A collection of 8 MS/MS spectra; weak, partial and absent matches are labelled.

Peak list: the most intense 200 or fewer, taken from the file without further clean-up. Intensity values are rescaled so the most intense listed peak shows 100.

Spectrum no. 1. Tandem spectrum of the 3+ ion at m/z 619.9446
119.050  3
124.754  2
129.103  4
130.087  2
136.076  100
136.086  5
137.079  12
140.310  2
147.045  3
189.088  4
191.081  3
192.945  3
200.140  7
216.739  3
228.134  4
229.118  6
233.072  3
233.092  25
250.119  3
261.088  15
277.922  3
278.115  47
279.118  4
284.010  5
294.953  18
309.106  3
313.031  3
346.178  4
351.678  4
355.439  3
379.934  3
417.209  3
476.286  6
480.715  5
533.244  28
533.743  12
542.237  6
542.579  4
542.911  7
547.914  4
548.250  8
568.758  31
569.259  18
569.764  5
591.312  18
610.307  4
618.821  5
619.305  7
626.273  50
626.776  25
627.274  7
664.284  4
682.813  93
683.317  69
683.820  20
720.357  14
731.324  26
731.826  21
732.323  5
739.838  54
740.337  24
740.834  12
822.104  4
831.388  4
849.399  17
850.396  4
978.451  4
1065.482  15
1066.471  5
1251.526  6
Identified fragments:
* 476.29 = y4
* 591.31 = y5
* 720.36 = y6
* 849.40 = y7
* 978.45 = y8
* 1065.48 = y9
* 533.24 = y9++
* 568.76 = y10++
* 1251.53 = y11
* 626.27 = y11++
* 682.81 = y12++
* 739.84 = y13++
* 547.91 = y14+++
* 129.10 = y1-H2O
* 130.09 = y1-NH3
* 351.68 = y6-H2O++
* 831.39 = y7-H2O
* 480.72 = y8-H2O++
* 731.32 = y13-NH3++
* 200.14 = internal NL-CO
* 228.13 = internal NL
* 229.12 = internal LD
* 250.12 = internal YN-CO
* 278.12 = internal YN
* 136.08 = immonium Y
* 137.08 = immonium Y M+1
* 279.12 = internal YN M+1
* 533.74 = y9++ M+1
* 548.25 = y14+++ M+1
* 569.26 = y10++ M+1
* 569.76 = y10++ M+2
* 626.78 = y11++ M+1
* 627.27 = y11++ M+2
* 683.32 = y12++ M+1
* 683.82 = y12++ M+2
* 731.83 = y13-NH3++ M+1
* 732.32 = y13-NH3++ M+2
* 740.34 = y13++ M+1
* 740.83 = y13++ M+2
* 850.40 = y7 M+1
Possible peptides: {"SKYNLDASEEEDSNKK via the M+1 peak": "low, 55%", "SKYN[+0.9840]LDASEEEDSNKK": "very low, 35%"}
The 1 Da shift has two readings: isotope or deamidation.

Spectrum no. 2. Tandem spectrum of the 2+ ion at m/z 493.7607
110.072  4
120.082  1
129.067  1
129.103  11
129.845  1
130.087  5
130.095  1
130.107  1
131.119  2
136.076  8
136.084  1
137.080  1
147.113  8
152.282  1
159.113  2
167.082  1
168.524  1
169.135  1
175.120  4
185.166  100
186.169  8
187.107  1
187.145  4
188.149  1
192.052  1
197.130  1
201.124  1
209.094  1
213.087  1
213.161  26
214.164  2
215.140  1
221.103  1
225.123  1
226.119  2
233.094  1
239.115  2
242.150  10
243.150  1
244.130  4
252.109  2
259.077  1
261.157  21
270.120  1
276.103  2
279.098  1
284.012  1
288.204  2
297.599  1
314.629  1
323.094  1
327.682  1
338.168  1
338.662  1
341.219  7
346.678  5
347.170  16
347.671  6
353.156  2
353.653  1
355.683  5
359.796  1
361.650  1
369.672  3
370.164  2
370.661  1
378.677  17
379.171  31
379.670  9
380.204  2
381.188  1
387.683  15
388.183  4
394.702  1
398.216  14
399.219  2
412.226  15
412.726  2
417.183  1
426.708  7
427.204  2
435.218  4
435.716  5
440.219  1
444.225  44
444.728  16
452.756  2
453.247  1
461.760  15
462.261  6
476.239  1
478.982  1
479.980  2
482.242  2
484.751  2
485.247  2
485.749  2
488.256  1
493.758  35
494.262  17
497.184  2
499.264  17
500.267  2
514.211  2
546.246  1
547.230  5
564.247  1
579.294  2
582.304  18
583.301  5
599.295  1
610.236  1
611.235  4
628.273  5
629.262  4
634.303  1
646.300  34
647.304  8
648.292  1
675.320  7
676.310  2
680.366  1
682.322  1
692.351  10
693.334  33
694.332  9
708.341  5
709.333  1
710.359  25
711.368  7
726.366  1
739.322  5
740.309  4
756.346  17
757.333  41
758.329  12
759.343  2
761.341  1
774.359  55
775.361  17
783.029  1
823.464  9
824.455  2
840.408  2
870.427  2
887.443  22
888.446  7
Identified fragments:
* 147.11 = y1
* 261.16 = y2
* 398.22 = y3
* 499.26 = y4
* 646.30 = y5
* 774.36 = y6
* 387.68 = y6++
* 887.44 = y7
* 444.23 = y7++
* 213.16 = b2
* 341.22 = b3
* 488.26 = b4
* 726.37 = b6
* 840.41 = b7
* 129.10 = y1-H2O
* 130.09 = y1-NH3
* 244.13 = y2-NH3
* 380.20 = y3-H2O
* 381.19 = y3-NH3
* 482.24 = y4-NH3
* 582.30 = y5-CH4SO
* 710.36 = y6-CH4SO
* 756.35 = y6-H2O
* 757.33 = y6-NH3
* 355.68 = y6-CH4SO++
* 378.68 = y6-H2O++
* 379.17 = y6-NH3++
* 412.23 = y7-CH4SO++
* 435.22 = y7-H2O++
* 435.72 = y7-NH3++
* 709.33 = b6-NH3
* 185.17 = a2
* 461.76 = p-CH4SO++
* 484.75 = p-H2O++
* 485.25 = p-NH3++
* 493.76 = p++
* 221.10 = internal TH-H2O
* 239.12 = internal TH
* 242.15 = internal LQ
* 252.11 = internal HN
* 276.10 = internal QM[+15.9949]
* 353.16 = internal THN
* 514.21 = internal QM[+15.9949]TH
* 110.07 = immonium H
* 186.17 = a2 M+1
* 214.16 = b2 M+1
* 379.67 = y6-NH3++ M+1
* 388.18 = y6++ M+1
* 399.22 = y3 M+1
* 412.73 = y7-CH4SO++ M+1
* 444.73 = y7++ M+1
* 462.26 = p-CH4SO++ M+1
* 485.75 = p-NH3++ M+1
* 494.26 = p++ M+1
* 500.27 = y4 M+1
* 647.30 = y5 M+1
* 711.37 = y6-CH4SO M+1
* 775.36 = y6 M+1
* 888.45 = y7 M+1
Possible peptides: {"VLQM[+15.9949]THNK": "very high, 99%"}
Mods: oxidation on M4; Calculated mass: 985.5015 Da; Order not fixed by the main ion series: none

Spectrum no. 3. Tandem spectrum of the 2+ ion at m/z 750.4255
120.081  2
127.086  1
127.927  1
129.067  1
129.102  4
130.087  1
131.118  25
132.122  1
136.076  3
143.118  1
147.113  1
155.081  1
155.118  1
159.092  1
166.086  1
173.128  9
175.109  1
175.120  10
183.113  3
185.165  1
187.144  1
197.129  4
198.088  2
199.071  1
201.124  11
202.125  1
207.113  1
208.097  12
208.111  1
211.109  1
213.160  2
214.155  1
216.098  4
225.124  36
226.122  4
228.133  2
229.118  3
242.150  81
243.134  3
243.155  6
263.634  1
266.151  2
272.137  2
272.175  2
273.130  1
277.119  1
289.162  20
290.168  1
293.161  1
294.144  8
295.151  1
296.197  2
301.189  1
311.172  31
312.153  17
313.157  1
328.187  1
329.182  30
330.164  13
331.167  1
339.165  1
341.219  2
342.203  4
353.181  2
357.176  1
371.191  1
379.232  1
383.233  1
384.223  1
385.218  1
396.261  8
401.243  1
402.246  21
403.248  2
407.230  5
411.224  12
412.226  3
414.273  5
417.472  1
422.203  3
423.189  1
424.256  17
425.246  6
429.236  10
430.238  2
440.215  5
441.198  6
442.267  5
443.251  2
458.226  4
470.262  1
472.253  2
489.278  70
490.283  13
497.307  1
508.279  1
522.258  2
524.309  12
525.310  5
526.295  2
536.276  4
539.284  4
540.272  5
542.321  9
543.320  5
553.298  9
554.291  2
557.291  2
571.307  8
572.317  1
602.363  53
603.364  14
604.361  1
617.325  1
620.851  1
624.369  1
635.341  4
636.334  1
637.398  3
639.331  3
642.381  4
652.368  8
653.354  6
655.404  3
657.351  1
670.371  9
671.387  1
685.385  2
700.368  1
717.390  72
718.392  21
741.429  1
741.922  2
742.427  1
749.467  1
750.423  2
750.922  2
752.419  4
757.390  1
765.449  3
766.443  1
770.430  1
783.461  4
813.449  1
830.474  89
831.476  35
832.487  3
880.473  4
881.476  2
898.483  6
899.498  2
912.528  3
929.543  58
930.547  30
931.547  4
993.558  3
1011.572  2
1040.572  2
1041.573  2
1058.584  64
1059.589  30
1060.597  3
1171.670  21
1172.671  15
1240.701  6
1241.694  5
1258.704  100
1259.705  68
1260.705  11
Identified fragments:
* 175.12 = y1
* 289.16 = y2
* 402.25 = y3
* 489.28 = y4
* 602.36 = y5
* 717.39 = y6
* 830.47 = y7
* 929.54 = y8
* 1058.58 = y9
* 1171.67 = y10
* 1258.70 = y11
* 242.15 = b2
* 329.18 = b3
* 442.27 = b4
* 571.31 = b5
* 670.37 = b6
* 783.46 = b7
* 898.48 = b8
* 1011.57 = b9
* 272.14 = y2-NH3
* 385.22 = y3-NH3
* 472.25 = y4-NH3
* 700.37 = y6-NH3
* 813.45 = y7-NH3
* 407.23 = y7-NH3++
* 1040.57 = y9-H2O
* 1240.70 = y11-H2O
* 620.85 = y11-H2O++
* 225.12 = b2-NH3
* 311.17 = b3-H2O
* 312.15 = b3-NH3
* 424.26 = b4-H2O
* 553.30 = b5-H2O
* 652.37 = b6-H2O
* 653.35 = b6-NH3
* 765.45 = b7-H2O
* 880.47 = b8-H2O
* 993.56 = b9-H2O
* 214.16 = a2
* 301.19 = a3
* 414.27 = a4
* 642.38 = a6
* 750.42 = p++
* 173.13 = internal SL-CO
* 183.11 = internal SL-H2O
* 185.17 = internal VL-CO
* 198.09 = internal QS-H2O
* 201.12 = internal SL
* 211.11 = internal EV-H2O
* 213.16 = internal VL
* 216.10 = internal QS
* 228.13 = internal IN
* 229.12 = internal EV
* 243.13 = internal LE
* 328.19 = internal VLD
* 330.16 = internal SLE
* 342.20 = internal LEV
* 429.24 = internal SLEV
* 458.23 = internal QSLE
* 202.13 = internal SL M+1
* 243.16 = b2 M+1
* 290.17 = y2 M+1
* 313.16 = b3-NH3 M+1
* 331.17 = internal SLE M+1
* 403.25 = y3 M+1
* 430.24 = internal SLEV M+1
* 490.28 = y4 M+1
* 603.36 = y5 M+1
* 718.39 = y6 M+1
* 750.92 = p++ M+1
* 831.48 = y7 M+1
* 832.49 = y7 M+2
* 881.48 = b8-H2O M+1
* 930.55 = y8 M+1
* 931.55 = y8 M+2
* 1041.57 = y9-H2O M+1
* 1059.59 = y9 M+1
* 1060.60 = y9 M+2
* 1172.67 = y10 M+1
* 1241.69 = y11-H2O M+1
* 1259.71 = y11 M+1
* 1260.71 = y11 M+2
Possible peptides: {"LQSLEVLDLSINR": "very high, 99%"}
Mods: none; Calculated mass: 1498.8355 Da; Order not fixed by the main ion series: L1-Q2

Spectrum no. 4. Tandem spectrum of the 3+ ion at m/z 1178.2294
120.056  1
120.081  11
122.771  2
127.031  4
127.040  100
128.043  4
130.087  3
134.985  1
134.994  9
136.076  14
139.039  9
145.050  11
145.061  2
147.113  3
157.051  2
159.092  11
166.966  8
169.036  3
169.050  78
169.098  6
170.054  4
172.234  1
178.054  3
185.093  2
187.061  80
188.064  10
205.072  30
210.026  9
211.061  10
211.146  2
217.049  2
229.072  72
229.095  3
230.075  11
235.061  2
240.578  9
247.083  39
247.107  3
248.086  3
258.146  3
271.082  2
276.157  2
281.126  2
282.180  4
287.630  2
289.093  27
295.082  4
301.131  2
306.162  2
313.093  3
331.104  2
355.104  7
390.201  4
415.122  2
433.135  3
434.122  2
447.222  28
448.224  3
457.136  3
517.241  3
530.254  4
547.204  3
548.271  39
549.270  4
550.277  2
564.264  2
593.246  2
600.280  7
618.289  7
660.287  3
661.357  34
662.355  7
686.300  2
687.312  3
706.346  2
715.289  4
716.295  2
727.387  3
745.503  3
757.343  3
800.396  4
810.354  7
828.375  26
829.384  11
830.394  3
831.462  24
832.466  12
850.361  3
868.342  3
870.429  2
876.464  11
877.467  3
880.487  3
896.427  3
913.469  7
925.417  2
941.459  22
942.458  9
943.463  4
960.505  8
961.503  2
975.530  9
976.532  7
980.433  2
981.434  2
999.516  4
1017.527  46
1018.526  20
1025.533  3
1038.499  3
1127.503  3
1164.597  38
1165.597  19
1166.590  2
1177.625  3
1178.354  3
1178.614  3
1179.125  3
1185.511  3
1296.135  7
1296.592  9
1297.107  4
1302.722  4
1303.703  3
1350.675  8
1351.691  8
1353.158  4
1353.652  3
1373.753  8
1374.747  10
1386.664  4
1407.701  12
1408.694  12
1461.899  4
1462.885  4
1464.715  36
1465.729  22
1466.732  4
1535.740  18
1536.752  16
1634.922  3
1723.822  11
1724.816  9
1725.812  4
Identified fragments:
* 147.11 = y1
* 276.16 = y2
* 390.20 = y3
* 447.22 = y4
* 548.27 = y5
* 661.36 = y6
* 831.46 = y8
* 960.51 = y9
* 1017.53 = y10
* 1164.60 = y11
* 1350.68 = y12
* 1407.70 = y13
* 1464.72 = y14
* 130.09 = y1-NH3
* 258.15 = y2-H2O
* 999.52 = y10-H2O
* 229.10 = internal GGGG
* 282.18 = internal LPA
* 301.13 = internal GGW
* 120.08 = immonium F
* 136.08 = immonium Y
* 159.09 = immonium W
* 448.22 = y4 M+1
* 549.27 = y5 M+1
* 550.28 = y5 M+2
* 662.36 = y6 M+1
* 832.47 = y8 M+1
* 961.50 = y9 M+1
* 1018.53 = y10 M+1
* 1165.60 = y11 M+1
* 1166.59 = y11 M+2
* 1408.69 = y13 M+1
* 1465.73 = y14 M+1
* 1466.73 = y14 M+2
Possible peptides: {"TSC[+57.0215]LPALC[+57.0215]LPAGGFATSYSGGGGWFGEGILTGNEK": "high, 90%"}
Mods: carbamidomethylation on C3 and carbamidomethylation on C8; Calculated mass: 3531.6439 Da; Order not fixed by the main ion series: T1-G21, G28-I29

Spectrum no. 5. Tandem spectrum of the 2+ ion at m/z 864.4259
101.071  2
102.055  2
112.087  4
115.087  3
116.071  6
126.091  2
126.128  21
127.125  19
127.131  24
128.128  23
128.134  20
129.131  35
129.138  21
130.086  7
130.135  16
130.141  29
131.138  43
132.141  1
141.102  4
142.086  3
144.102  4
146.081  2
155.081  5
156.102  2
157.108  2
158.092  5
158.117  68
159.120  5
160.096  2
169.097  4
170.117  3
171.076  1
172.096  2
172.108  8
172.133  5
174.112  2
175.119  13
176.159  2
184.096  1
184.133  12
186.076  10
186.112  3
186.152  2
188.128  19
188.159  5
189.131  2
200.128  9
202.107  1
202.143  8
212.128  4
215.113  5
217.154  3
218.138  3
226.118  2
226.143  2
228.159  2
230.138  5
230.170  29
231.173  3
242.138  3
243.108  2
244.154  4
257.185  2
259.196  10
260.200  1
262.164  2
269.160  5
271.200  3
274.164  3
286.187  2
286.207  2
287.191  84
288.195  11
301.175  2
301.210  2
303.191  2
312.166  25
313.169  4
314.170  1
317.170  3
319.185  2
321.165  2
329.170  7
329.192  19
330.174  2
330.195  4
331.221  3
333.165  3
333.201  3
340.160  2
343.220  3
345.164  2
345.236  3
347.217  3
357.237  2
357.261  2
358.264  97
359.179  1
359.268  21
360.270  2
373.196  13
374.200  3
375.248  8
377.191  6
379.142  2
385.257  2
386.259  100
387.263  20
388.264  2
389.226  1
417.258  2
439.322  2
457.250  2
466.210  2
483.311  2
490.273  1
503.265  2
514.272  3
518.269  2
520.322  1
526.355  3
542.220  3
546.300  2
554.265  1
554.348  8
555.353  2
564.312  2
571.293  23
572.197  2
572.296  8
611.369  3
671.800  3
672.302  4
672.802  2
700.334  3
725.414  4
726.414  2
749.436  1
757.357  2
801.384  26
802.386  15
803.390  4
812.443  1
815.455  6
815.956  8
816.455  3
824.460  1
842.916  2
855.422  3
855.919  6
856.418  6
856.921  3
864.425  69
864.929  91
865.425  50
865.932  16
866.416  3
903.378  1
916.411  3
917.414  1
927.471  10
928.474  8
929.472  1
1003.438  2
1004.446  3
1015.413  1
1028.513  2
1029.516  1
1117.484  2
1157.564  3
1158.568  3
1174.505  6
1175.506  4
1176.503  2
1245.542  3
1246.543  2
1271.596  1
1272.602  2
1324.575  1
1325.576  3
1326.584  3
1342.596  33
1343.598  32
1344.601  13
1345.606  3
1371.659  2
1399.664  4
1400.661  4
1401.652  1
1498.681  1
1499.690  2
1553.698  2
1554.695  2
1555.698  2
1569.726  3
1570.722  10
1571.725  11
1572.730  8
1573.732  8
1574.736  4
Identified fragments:
* 175.12 = y1
* 329.19 = y3
* 457.25 = y4
* 514.27 = y5
* 571.29 = y6
* 700.33 = y7
* 801.38 = y8
* 916.41 = y9
* 1003.44 = y10
* 1117.48 = y11
* 1174.51 = y12
* 1245.54 = y13
* 1342.60 = y14
* 671.80 = y14++
* 1498.68 = y16
* 157.11 = y1-H2O
* 158.09 = y1-NH3
* 215.11 = y2-NH3
* 312.17 = y3-NH3
* 554.27 = y6-NH3
* 1324.58 = y14-H2O
* 1325.58 = y14-NH3
* 269.16 = b3-H2O
* 101.07 = immonium Q
* 102.06 = immonium E
* 112.09 = immonium R-NH3
* 313.17 = y3-NH3 M+1
* 314.17 = y3-NH3 M+2
* 330.20 = y3 M+1
* 572.30 = y6 M+1
* 672.30 = y14++ M+1
* 672.80 = y14++ M+2
* 802.39 = y8 M+1
* 803.39 = y8 M+2
* 917.41 = y9 M+1
* 1004.45 = y10 M+1
* 1175.51 = y12 M+1
* 1176.50 = y12 M+2
* 1246.54 = y13 M+1
* 1326.58 = y14-NH3 M+1
* 1343.60 = y14 M+1
* 1344.60 = y14 M+2
* 1345.61 = y14 M+3
* 1499.69 = y16 M+1
Possible peptides: {"TKGVPAGNSDTEGGQPGR": "high, 90%"}
Mods: none; Calculated mass: 1726.8234 Da; Order not fixed by the main ion series: T1-K2, G3-V4, P16-G17

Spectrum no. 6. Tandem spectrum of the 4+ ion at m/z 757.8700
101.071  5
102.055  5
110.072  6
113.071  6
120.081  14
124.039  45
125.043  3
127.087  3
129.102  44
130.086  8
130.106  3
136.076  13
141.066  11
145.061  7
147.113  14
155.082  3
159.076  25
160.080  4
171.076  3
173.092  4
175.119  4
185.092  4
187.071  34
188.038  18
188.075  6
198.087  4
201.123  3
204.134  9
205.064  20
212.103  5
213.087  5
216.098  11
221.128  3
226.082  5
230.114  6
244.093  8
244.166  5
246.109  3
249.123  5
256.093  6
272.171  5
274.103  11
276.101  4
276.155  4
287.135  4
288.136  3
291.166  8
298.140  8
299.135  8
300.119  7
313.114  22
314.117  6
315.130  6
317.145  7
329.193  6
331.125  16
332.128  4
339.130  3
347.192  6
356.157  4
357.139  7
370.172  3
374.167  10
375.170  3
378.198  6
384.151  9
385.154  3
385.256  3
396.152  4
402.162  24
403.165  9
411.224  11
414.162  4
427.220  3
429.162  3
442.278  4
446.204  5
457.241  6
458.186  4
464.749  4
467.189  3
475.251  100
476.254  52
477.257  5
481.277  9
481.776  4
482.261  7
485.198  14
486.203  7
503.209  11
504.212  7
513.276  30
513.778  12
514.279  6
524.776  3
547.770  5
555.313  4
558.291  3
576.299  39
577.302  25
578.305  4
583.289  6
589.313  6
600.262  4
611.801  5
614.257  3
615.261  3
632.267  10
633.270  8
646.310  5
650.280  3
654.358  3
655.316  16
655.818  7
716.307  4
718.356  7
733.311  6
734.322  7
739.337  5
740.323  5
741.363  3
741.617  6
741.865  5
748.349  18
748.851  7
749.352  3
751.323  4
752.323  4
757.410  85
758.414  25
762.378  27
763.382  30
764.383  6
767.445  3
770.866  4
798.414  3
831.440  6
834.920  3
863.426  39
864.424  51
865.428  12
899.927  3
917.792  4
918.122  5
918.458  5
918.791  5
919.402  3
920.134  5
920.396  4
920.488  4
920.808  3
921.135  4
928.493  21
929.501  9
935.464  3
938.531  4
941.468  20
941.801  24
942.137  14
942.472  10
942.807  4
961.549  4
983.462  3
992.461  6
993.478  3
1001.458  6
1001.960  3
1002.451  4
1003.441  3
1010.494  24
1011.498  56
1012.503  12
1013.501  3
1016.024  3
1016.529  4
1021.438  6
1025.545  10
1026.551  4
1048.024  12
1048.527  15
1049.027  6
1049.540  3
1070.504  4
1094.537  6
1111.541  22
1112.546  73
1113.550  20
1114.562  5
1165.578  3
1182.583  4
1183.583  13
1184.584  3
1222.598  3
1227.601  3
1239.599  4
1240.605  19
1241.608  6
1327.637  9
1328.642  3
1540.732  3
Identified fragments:
* 147.11 = y1
* 204.13 = y2
* 291.17 = y3
* 378.20 = y4
* 475.25 = y5
* 576.30 = y6
* 762.38 = y7
* 863.43 = y8
* 1010.49 = y9
* 1111.54 = y10
* 1182.58 = y11
* 1239.60 = y12
* 187.07 = b2
* 129.10 = y1-H2O
* 130.09 = y1-NH3
* 457.24 = y5-H2O
* 558.29 = y6-H2O
* 1001.46 = b20-NH3++
* 159.08 = a2
* 198.09 = internal ASG-H2O
* 212.10 = internal GAT-H2O
* 216.10 = internal ASG
* 230.11 = internal GAT
* 256.09 = internal DAS-H2O
* 274.10 = internal DAS
* 287.14 = internal ASGA
* 315.13 = internal EAN
* 317.15 = internal SGAT
* 331.13 = internal DASG
* 375.17 = internal LTC[+57.0215]
* 402.16 = internal SEAN
* 102.06 = immonium E
* 120.08 = immonium F
* 130.11 = y1-H2O M+1
* 160.08 = a2 M+1
* 188.08 = b2 M+1
* 332.13 = internal DASG M+1
* 403.17 = internal SEAN M+1
* 476.25 = y5 M+1
* 477.26 = y5 M+2
* 577.30 = y6 M+1
* 578.31 = y6 M+2
* 1001.96 = b20-NH3++ M+1
Possible peptides: {"[+42.0106]-GSEANLTC[+57.0215]TLTGLRDASGATFTWTPSSGK": "high, 90%"}
Mods: acetylation on the N-terminus and carbamidomethylation on C8; Calculated mass: 3027.4244 Da; Order not fixed by the main ion series: G1-S2, E3-S17

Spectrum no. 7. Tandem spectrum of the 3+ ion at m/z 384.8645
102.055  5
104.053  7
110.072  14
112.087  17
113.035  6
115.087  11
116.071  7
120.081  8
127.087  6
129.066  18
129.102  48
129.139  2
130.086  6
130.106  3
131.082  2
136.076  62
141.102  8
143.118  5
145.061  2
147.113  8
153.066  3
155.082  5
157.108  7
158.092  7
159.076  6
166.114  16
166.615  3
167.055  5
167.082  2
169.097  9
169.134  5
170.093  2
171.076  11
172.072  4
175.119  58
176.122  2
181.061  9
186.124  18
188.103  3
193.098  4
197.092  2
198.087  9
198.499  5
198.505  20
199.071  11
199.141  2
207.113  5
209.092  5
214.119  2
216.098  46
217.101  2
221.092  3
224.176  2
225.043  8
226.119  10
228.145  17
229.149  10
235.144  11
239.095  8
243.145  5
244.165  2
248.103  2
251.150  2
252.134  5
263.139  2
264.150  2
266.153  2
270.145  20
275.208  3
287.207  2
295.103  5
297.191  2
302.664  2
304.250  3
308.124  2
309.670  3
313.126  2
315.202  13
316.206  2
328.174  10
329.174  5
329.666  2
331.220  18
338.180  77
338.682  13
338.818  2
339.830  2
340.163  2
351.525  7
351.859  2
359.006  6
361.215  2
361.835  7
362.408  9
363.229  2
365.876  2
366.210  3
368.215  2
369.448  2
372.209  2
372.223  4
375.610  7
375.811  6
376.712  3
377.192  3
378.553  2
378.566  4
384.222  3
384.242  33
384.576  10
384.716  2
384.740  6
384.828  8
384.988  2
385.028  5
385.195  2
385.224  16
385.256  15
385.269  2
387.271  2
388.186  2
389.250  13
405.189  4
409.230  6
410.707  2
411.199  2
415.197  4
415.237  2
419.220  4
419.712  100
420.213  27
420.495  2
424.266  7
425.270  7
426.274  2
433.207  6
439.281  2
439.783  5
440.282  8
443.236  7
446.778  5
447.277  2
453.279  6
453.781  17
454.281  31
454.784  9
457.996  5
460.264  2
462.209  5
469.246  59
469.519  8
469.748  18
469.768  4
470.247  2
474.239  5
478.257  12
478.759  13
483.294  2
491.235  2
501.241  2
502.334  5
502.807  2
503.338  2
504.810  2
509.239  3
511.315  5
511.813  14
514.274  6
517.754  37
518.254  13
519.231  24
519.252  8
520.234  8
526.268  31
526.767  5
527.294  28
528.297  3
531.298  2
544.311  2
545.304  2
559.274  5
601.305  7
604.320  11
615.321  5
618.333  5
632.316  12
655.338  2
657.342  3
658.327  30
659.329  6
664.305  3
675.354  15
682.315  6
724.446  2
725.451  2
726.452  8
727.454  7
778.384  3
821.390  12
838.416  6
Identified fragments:
* 175.12 = y1
* 331.22 = y2
* 166.11 = y2++
* 460.26 = y3
* 531.30 = y4
* 266.15 = y4++
* 618.33 = y5
* 309.67 = y5++
* 675.35 = y6
* 338.18 = y6++
* 838.42 = y7
* 419.71 = y7++
* 469.25 = y8++
* 526.27 = y9++
* 216.10 = b2
* 157.11 = y1-H2O
* 158.09 = y1-NH3
* 443.24 = y3-NH3
* 514.27 = y4-NH3
* 601.31 = y5-NH3
* 657.34 = y6-H2O
* 658.33 = y6-NH3
* 329.67 = y6-NH3++
* 821.39 = y7-NH3
* 410.71 = y7-H2O++
* 411.20 = y7-NH3++
* 517.75 = y9-NH3++
* 198.09 = b2-H2O
* 199.07 = b2-NH3
* 188.10 = a2
* 131.08 = internal SA-CO
* 145.06 = internal GS
* 159.08 = internal SA
* 186.12 = internal NV-CO
* 193.10 = internal YG-CO
* 214.12 = internal NV
* 221.09 = internal YG
* 235.14 = internal VY-CO
* 263.14 = internal VY
* 308.12 = internal YGS
* 112.09 = immonium R-NH3
* 136.08 = immonium Y
* 166.62 = y2++ M+1
* 176.12 = y1 M+1
* 217.10 = b2 M+1
* 338.68 = y6++ M+1
* 420.21 = y7++ M+1
* 469.75 = y8++ M+1
* 470.25 = y8++ M+2
* 518.25 = y9-NH3++ M+1
* 526.77 = y9++ M+1
* 659.33 = y6-NH3 M+1
Possible peptides: {"TNVYGSAQ[+0.9840]RR": "very high, 99%"}
Mods: deamidation on Q8; Calculated mass: 1151.5683 Da; Order not fixed by the main ion series: none

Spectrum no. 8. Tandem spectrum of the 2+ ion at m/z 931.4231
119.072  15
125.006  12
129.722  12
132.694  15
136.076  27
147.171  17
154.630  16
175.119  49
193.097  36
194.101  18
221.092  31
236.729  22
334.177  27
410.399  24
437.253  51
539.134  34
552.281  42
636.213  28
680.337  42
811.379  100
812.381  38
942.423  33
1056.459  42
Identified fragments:
* 175.12 = y1
* 437.25 = y3
* 552.28 = y4
* 680.34 = y5
* 811.38 = y6
* 942.42 = y7
* 1056.46 = y8
* 221.09 = b2
* 334.18 = b3
* 193.10 = a2
* 136.08 = immonium Y
* 812.38 = y6 M+1
Possible peptides: {"GYLSQQQNMMQDYVR via the M+1 peak": "high, 90%"}
Mods: none; Calculated mass: 1859.8295 Da; Order not fixed by the main ion series: G1-Y2, S4-Q7, Y13-V14

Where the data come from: The sample was sourced from Homo sapiens. Precursors were fragmented using HCD.